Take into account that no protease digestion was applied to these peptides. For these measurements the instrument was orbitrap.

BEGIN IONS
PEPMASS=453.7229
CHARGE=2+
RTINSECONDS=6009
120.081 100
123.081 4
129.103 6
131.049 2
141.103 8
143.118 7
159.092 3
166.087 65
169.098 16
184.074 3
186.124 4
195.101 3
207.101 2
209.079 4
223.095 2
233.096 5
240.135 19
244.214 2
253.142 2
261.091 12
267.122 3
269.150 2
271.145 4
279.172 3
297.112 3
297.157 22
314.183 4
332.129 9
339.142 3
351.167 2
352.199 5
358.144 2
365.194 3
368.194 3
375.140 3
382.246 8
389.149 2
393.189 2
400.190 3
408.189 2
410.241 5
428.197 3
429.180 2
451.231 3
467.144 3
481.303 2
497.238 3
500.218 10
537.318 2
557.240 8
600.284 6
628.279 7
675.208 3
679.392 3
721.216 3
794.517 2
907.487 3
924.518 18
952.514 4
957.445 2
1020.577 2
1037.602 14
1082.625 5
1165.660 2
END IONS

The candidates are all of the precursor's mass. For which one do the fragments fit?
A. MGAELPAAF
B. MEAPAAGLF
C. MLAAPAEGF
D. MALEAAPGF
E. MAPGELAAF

Option B, MEAPAAGLF.

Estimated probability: 0.99
Interpreted peaks: imm F at 120.081, y1 at 166.087, internal-PAAG at 297.157, internal-APA at 240.135, internal-AP at 169.098, b2 at 261.091, b5 at 500.218, b3 at 332.129, internal-AP-CO at 141.103, b7 at 628.279, a7 at 600.284, a2 at 233.096, internal-PAAGL at 410.241, y2 at 279.172, b4 at 429.180